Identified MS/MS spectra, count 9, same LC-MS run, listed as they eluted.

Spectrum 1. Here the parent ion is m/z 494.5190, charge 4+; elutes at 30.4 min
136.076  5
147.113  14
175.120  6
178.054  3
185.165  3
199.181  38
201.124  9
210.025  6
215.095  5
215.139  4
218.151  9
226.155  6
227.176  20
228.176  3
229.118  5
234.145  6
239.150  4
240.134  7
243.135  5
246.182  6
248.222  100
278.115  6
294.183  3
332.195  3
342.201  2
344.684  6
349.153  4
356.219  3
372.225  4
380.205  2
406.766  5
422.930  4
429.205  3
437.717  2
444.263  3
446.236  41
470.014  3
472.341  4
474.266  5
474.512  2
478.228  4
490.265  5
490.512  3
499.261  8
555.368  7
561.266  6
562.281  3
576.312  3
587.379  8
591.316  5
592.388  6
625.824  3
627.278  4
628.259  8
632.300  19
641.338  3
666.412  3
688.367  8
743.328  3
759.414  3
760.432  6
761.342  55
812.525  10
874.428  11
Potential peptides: {"QKGDTDM[+15.9949]GSKVPKDILVK": "90%"}
Modified residues: oxidation on M7 | Molecular formula: C84H147N23O29S | Matched intensity: 14%
Marked peaks: y1+ = 147.113; b2-H2O+ = 239.150; b2-NH3+ = 240.134; y2+ = 246.182; y7++ = 406.766; b4+ = 429.205; y12+++ = 444.263; prec-NH3++++ = 490.265; prec-NH3++++ isotope = 490.512; y5+ = 587.379; b6-H2O+ = 627.278; b6-NH3+ = 628.259; y7+ = 812.525

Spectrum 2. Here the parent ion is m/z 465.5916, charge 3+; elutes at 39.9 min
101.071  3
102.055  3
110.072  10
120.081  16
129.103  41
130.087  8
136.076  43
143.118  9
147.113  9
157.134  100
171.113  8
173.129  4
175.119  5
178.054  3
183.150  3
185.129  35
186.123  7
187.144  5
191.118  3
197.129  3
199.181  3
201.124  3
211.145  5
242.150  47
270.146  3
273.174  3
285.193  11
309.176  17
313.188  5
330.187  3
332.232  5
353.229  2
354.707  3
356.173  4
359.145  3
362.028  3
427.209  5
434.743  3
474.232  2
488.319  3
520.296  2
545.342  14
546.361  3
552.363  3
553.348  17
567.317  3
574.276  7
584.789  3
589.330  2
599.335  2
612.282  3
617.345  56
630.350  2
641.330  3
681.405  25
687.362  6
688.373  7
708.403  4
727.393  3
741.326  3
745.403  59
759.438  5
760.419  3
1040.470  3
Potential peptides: {"AFHAFLYGGVGKK": "99%"}
Modified residues: none | Molecular formula: C68H99N17O15 | Matched intensity: 28%
Marked peaks: immonium H = 110.072; immonium F = 120.081; y1-H2O+ = 129.103; y1-NH3+ = 130.087; immonium Y = 136.076; y1+ = 147.113; a2+ = 191.118; y6++ = 273.174; int. VGK = 285.193; y3+ = 332.232; y7++ = 354.707; b3+ = 356.173; b4+ = 427.209; y5+ = 488.319; y10++ = 520.296; y6+ = 545.342; b5+ = 574.276; b6+ = 687.362; y7+ = 708.403

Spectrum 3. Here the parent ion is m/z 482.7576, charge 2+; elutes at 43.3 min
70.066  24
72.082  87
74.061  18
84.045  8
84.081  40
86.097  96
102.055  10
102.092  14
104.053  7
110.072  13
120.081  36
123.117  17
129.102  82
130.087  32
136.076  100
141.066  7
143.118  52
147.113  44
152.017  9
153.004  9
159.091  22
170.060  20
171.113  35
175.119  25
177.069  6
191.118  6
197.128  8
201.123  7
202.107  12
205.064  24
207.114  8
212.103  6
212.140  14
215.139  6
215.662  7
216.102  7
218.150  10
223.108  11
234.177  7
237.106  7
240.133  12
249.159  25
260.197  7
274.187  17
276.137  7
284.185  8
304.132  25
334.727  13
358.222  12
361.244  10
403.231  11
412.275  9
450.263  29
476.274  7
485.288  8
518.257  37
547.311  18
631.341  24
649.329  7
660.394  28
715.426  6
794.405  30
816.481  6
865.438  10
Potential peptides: {"VAYIDEVR": "99%"}
Modified residues: none | Molecular formula: C43H69N11O14 | Matched intensity: 41%
Marked peaks: immonium V = 72.082; immonium E-H2O = 84.045; immonium L/I = 86.097; immonium E = 102.055; immonium Y = 136.076; a2+ = 143.118; b2+ = 171.113; y1+ = 175.119; y2+ = 274.187; y3+ = 403.231; y4+ = 518.257; y5+ = 631.341; y6+ = 794.405; y7+ = 865.438
Probably mixed in: M[+15.9949]GVLADTLK (2+), giving y1+ = 147.113; b2+ = 205.064; y2+ = 260.197; b3+ = 304.132; y3+ = 361.244; y4+ = 476.274; y5+ = 547.311; y6+ = 660.394; y8+ = 816.481

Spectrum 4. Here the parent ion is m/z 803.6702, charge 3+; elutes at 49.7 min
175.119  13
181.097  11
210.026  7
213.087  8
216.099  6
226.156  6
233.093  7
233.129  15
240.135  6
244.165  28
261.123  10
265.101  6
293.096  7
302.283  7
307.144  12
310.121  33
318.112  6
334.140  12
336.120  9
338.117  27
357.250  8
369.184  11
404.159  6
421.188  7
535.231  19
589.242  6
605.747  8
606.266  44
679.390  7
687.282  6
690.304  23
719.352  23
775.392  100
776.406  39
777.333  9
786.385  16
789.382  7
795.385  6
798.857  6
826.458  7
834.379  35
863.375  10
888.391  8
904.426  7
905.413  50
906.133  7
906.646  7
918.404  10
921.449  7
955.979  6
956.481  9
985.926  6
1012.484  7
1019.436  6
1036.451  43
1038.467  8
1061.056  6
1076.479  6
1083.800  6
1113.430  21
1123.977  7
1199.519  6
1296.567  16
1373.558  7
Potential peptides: {"YC[+57.0215]TNMEK[+14.0157]GDPYMADIANNC[+57.0215]K": "98%"}
Modified residues: carbamidomethylation on C2, methylation on K7 and carbamidomethylation on C19 | Molecular formula: C99H153N27O35S4 | Matched intensity: 37%
Marked peaks: y2+ = 307.144; int. MAD = 318.112; y3-NH3+ = 404.159; y3+ = 421.188; y4+ = 535.231; y5-NH3+ = 589.242; b10++ = 605.747; y5+ = 606.266; b11++ = 687.282; y6+ = 719.352; y7+ = 834.379; y8-NH3+ = 888.391; y8+ = 905.413; b17-H2O++ = 985.926; y9-NH3+ = 1019.436; y9+ = 1036.451; b9+ = 1113.430; y10+ = 1199.519; y11+ = 1296.567; b11+ = 1373.558

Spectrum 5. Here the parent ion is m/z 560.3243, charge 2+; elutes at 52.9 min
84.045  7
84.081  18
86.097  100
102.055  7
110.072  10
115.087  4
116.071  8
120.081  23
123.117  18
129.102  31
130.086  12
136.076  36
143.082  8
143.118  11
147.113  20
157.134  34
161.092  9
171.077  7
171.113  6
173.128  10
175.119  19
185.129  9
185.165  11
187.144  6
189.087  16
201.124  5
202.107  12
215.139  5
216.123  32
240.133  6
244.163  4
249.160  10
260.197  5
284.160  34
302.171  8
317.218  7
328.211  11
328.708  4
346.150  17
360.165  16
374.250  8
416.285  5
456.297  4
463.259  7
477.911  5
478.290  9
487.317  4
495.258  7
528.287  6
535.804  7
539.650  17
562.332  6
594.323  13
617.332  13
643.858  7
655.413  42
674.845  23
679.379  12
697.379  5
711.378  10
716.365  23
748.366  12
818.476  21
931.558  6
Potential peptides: {"STIYPAAVGLK": "99%"}
Modified residues: none | Molecular formula: C52H86N12O15 | Matched intensity: 45%
Marked peaks: immonium K-NH3 = 84.081; immonium L/I = 86.097; y1-H2O+ = 129.102; y1-NH3+ = 130.086; immonium Y = 136.076; y1+ = 147.113; a2+ = 161.092; b2-H2O+ = 171.077; b2+ = 189.087; int. PAA = 240.133; y5++ = 244.163; y2+ = 260.197; b3-H2O+ = 284.160; b3+ = 302.171; y3+ = 317.218; y7++ = 328.211; y4+ = 416.285; y7+ = 655.413; y8+ = 818.476; y9+ = 931.558

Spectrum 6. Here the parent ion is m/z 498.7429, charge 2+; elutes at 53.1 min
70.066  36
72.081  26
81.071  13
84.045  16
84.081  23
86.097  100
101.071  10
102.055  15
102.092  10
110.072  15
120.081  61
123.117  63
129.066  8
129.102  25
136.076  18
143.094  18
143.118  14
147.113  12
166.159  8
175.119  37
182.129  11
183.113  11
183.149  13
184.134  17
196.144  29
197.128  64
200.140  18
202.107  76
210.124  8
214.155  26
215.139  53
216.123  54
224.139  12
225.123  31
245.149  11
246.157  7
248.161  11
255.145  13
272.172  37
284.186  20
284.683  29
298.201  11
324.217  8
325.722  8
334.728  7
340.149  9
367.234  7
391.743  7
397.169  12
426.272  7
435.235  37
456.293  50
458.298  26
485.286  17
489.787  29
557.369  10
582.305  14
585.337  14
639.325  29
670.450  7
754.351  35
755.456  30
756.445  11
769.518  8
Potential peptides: {"ELDGFYPR": "99%"}
Modified residues: none | Molecular formula: C46H65N11O14 | Matched intensity: 38%
Marked peaks: immonium P = 70.066; immonium E-H2O = 84.045; immonium L/I = 86.097; a1+ = 102.055; immonium F = 120.081; immonium Y = 136.076; y1+ = 175.119; a2+ = 215.139; b2-H2O+ = 225.123; y2-NH3+ = 255.145; y2+ = 272.172; b3-H2O+ = 340.149; b4-H2O+ = 397.169; y3+ = 435.235; y4+ = 582.305; y5+ = 639.325; y6+ = 754.351

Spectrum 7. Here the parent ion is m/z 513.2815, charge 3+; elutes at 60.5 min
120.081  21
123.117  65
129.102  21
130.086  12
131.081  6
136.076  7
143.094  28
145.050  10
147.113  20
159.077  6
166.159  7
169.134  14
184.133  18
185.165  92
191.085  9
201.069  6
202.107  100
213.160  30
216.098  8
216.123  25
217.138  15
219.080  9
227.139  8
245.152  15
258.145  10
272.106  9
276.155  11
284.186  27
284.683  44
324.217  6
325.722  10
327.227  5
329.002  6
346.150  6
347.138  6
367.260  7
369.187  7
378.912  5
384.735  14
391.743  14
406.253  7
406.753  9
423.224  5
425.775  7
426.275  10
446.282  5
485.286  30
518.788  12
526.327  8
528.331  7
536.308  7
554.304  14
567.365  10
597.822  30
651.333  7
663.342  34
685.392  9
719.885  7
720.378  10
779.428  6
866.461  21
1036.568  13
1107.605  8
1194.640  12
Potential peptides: {"VLMSAGLSKDLFEK": "99%"}
Modified residues: none | Molecular formula: C69H116N16O21S | Matched intensity: 40%
Marked peaks: immonium F = 120.081; y1-H2O+ = 129.102; y1-NH3+ = 130.086; y1+ = 147.113; a2+ = 185.165; b2+ = 213.160; int. SAG = 216.098; y2-H2O+ = 258.145; y2+ = 276.155; int. MSAG = 347.138; y3+ = 423.224; y9++ = 518.788; y4+ = 536.308; y10++ = 554.304; y11++ = 597.822; y5+ = 651.333; y12++ = 663.342; y13++ = 719.885; y6+ = 779.428; y7+ = 866.461; y9+ = 1036.568; y10+ = 1107.605; y11+ = 1194.640

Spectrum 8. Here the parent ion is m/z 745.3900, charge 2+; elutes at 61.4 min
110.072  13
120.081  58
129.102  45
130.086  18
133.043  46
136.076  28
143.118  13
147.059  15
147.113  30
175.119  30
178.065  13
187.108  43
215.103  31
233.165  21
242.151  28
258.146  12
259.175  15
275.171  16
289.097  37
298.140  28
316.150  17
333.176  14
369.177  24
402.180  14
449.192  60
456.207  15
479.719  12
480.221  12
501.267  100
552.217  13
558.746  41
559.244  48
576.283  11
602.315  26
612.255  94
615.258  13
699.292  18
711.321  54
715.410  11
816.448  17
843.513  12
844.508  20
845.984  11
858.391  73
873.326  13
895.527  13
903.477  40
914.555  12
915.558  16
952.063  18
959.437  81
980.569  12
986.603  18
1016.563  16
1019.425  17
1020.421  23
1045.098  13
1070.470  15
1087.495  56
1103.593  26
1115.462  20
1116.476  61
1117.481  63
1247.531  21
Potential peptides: {"DVTASLSTLTPEQK": "99%"}
Modified residues: none | Molecular formula: C63H108N16O25 | Matched intensity: 28%
Marked peaks: y1-H2O+ = 129.102; y1-NH3+ = 130.086; y1+ = 147.113; a2+ = 187.108; b2+ = 215.103; y2-NH3+ = 258.146; y2+ = 275.171; b3-H2O+ = 298.140; b3+ = 316.150; b4-H2O+ = 369.177; b5-H2O+ = 456.207; y4+ = 501.267; y5+ = 602.315; y7+ = 816.448; y8+ = 903.477; y9+ = 1016.563; y10+ = 1103.593

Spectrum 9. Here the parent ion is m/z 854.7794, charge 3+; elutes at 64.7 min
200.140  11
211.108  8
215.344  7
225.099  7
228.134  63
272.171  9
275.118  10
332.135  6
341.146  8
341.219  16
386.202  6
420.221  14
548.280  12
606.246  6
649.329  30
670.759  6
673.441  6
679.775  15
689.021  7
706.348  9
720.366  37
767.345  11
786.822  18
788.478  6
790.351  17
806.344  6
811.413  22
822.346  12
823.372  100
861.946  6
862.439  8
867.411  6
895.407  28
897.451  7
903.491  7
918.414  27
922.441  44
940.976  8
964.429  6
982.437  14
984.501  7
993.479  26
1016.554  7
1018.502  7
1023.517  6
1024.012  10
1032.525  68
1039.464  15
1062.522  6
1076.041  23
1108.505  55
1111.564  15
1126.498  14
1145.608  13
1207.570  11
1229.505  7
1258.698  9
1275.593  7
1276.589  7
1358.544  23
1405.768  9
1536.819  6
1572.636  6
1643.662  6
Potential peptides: {"LNIASPGTGSQMFIEIDDEKKLR": "99%"}
Modified residues: none | Molecular formula: C111H184N30O37S | Matched intensity: 27%
Marked peaks: a2+ = 200.140; b2-NH3+ = 211.108; b2+ = 228.134; b3+ = 341.219; int. NIAS = 386.202; y5+ = 673.441; y7+ = 903.491; y18-H2O++ = 1023.517; y18-NH3++ = 1024.012; y18++ = 1032.525; y19++ = 1076.041; y20++ = 1111.564; y9+ = 1145.608; y10+ = 1258.698; y11+ = 1405.768; y12+ = 1536.819

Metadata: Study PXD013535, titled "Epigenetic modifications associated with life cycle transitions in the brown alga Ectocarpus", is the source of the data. The sample analysed here came from Ectocarpus siliculosus. Sample details: strain: Ec32; material: histones from isolated nuclei; extract: acid-extracted histones, SDS-PAGE gel band, protease digest. Protease: trypsin. The peptide ions were fragmented by HCD; the mass spectrometer was Q Exactive HF-X.